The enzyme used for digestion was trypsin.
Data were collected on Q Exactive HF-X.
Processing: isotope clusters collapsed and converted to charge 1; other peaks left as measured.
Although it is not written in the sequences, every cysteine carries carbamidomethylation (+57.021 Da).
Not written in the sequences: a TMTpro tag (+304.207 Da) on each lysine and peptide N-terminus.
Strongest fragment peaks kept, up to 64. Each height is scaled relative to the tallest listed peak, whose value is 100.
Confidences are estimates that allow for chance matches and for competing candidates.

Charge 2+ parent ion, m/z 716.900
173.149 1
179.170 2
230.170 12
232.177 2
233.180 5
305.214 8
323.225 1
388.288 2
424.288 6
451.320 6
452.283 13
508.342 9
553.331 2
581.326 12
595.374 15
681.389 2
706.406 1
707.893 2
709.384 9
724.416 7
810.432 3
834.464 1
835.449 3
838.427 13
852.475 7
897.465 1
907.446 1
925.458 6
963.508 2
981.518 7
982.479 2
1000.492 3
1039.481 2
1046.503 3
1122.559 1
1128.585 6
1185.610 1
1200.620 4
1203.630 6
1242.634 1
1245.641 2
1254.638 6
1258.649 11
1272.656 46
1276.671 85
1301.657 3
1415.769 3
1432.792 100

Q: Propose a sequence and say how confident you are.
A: FEQESGK
Confidence in the match: firm, 99%
Alternative assignments: -

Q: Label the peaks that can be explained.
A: y1 +K (451.32) | y2 +G (508.34) | y3 +S (595.37) | y4 +E (724.42) | y5 +Q (852.48) | y6 +E (981.52) | b1 +F (452.28) | b2 +E (581.33) | b3 +Q (709.38) | b4 +E (838.43) | b5 +S (925.46) | b6 +G (982.48) | y4-H2O (706.41) | y5-H2O (834.46) | y5-NH3 (835.45) | y6-H2O (963.51) | b5-H2O (907.45) | a1 (424.29) | a2 (553.33) | a3 (681.39) | a4 (810.43) | a5 (897.47) | prec-H2O++ (707.89) | prec (1432.79) | intact tag (305.21)

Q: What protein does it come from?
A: Smoothelin-like protein 2 (SMTNL2, A0A9F2PL82), residues 341 to 347.

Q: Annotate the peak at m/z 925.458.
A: The m/z 925.458 peak is b5, meaning the first 5 residues (FEQES), charge 1+.